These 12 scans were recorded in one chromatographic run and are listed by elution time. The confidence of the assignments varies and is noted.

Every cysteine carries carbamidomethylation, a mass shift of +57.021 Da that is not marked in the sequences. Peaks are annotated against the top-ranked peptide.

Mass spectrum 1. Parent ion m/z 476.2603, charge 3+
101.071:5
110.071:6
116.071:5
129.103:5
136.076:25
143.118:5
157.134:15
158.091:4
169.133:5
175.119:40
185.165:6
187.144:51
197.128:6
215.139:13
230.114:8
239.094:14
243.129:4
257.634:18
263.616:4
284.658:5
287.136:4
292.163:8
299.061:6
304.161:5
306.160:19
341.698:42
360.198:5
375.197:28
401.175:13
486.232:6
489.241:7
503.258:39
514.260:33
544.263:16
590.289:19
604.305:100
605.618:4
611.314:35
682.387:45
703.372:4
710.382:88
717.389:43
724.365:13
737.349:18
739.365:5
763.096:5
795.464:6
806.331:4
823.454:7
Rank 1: none found

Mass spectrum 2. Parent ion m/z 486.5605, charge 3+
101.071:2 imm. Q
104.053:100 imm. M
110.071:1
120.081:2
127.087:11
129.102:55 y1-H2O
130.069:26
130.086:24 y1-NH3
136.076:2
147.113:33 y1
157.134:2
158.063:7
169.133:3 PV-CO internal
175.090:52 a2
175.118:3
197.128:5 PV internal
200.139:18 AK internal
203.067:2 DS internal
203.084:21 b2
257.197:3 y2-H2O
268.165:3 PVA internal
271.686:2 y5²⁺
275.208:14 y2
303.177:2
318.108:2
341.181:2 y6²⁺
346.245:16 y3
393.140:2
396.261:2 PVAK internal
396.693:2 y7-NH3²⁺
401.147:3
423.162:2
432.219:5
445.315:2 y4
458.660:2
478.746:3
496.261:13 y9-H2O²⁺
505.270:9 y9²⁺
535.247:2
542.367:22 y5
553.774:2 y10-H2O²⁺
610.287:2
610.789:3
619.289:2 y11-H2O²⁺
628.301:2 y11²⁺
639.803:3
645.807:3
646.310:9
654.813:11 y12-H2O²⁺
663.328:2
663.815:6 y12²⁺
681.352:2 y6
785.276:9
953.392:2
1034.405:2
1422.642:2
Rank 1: MAMDSLQDPVAKK + an aluminium ion in place of three protons (+23.958 Da) (site open) - 0.90
Taxon: Caulobacter vibrioides

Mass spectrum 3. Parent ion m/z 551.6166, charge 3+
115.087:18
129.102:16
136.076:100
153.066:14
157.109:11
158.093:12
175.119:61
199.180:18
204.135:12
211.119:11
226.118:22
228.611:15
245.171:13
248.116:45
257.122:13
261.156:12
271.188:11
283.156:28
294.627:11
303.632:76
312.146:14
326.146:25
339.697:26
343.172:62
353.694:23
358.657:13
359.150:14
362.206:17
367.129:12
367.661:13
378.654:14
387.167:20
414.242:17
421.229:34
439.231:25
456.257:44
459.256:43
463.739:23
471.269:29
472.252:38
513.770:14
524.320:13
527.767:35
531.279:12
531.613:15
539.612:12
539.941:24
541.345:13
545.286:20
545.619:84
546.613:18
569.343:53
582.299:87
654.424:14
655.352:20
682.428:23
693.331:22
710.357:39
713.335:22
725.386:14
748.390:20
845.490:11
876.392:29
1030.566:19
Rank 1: not identified

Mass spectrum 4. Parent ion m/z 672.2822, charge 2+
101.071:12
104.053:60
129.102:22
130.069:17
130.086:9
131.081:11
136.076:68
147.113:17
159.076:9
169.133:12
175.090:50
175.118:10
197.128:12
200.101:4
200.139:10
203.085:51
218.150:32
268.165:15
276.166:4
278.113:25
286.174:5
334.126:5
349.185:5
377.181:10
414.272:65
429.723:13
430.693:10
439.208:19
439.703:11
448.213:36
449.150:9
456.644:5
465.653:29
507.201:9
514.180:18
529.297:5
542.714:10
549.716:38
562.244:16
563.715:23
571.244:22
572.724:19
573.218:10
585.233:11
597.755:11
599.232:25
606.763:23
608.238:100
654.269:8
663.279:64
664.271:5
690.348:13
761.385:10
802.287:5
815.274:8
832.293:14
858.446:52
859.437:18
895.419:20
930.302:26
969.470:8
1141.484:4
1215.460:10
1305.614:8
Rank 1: no reliable match

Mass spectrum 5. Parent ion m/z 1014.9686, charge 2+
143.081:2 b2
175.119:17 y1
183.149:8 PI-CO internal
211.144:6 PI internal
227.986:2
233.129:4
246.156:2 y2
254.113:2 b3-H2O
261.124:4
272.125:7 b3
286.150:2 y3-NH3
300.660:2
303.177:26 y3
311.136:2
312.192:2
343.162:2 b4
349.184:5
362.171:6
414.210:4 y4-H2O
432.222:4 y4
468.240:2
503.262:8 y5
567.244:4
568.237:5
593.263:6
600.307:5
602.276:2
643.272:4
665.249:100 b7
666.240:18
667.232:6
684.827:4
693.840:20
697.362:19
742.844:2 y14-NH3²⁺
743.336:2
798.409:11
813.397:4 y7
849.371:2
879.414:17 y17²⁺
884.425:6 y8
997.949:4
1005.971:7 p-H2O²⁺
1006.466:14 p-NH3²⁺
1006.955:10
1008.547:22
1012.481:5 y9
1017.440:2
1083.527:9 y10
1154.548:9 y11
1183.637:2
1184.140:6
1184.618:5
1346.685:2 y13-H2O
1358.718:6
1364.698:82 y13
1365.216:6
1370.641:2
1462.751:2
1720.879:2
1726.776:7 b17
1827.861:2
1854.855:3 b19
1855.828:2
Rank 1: AAEAQGDPIAAQAFYAEGAR and a sodium ion in place of a proton (+21.982 Da), position not fixed by the fragments - 0.90
Taxon: Caulobacter vibrioides

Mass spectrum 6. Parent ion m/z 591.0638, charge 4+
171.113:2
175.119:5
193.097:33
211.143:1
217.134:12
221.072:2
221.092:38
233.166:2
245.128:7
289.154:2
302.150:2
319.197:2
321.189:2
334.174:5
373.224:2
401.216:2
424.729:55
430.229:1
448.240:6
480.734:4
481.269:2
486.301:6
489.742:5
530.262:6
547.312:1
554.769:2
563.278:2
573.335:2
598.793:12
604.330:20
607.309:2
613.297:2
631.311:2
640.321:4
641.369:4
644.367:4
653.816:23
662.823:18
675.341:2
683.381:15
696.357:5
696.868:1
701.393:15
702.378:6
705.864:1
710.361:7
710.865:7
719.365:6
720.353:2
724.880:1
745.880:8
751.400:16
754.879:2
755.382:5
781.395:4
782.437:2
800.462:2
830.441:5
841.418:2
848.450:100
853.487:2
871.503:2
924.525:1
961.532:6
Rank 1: no reliable match

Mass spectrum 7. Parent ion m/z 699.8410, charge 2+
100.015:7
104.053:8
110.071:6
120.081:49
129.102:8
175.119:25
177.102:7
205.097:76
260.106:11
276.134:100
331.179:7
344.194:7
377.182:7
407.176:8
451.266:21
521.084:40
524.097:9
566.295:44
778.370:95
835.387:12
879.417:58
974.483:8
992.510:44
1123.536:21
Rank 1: unassigned

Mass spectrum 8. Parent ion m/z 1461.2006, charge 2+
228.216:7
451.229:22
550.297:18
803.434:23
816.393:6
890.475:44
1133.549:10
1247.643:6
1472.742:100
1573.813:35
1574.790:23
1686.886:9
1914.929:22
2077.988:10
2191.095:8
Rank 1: unknown

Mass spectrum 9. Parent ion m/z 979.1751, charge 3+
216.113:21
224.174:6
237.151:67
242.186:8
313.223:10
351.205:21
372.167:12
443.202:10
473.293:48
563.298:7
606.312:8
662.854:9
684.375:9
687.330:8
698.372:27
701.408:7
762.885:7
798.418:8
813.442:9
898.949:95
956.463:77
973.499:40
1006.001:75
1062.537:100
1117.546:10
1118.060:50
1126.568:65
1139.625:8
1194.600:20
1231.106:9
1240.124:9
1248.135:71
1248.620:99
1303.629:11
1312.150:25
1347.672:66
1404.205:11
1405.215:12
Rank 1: no peptide assigned

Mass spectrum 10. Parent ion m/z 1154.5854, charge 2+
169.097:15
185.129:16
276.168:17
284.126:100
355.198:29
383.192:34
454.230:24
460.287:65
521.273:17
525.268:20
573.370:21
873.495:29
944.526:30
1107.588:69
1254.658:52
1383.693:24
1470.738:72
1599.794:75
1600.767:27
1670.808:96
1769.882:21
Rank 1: no reliable match

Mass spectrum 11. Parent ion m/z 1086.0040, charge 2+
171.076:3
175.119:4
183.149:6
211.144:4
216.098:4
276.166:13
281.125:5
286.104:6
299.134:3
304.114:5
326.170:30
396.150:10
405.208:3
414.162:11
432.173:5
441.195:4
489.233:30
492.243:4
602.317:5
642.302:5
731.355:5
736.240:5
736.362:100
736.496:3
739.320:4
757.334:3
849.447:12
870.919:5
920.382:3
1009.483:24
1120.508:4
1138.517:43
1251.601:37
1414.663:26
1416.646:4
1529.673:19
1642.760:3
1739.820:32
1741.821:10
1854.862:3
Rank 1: no confident match

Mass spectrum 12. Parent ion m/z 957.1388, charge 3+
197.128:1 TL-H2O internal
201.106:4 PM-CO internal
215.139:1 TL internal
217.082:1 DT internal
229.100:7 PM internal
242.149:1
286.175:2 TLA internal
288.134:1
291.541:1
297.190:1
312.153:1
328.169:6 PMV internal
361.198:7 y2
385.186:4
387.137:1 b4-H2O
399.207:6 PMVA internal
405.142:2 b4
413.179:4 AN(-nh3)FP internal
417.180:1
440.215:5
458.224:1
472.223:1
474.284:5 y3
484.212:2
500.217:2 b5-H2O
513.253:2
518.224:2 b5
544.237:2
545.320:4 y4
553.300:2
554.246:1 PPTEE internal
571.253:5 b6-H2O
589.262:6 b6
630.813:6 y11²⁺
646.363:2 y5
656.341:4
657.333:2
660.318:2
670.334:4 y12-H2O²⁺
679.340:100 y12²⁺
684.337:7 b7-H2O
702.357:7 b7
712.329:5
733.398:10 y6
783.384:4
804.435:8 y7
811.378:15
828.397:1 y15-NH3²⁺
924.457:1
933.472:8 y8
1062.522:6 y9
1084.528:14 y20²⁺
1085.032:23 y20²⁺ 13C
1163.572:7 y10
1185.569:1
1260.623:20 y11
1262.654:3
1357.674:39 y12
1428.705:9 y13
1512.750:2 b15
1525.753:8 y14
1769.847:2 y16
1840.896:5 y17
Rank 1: GMDTLALPMVAN(-nh3)FPAPPTEEASTAIWR - 0.70; alternatively something else - 0.30

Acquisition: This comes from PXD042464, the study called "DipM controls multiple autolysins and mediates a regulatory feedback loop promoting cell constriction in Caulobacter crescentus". The material is from Caulobacter vibrioides. The study maps protein interaction partners of the cell-division regulator DipM and its autolysin targets in Caulobacter crescentus by crosslinking co-immunoprecipitation and mass spectrometry. These runs belong to the SdpA-FLAG bait experiment, in which the FLAG-tagged lytic transglycosylase SdpA is compared with an untagged SdpA control strain. Recorded for this sample: strain: NA1000 derivative; material: cells; extract: anti-FLAG co-immunoprecipitation after formaldehyde crosslinking. Proteolysis was carried out with trypsin. Setup: Q Exactive Plus, HCD.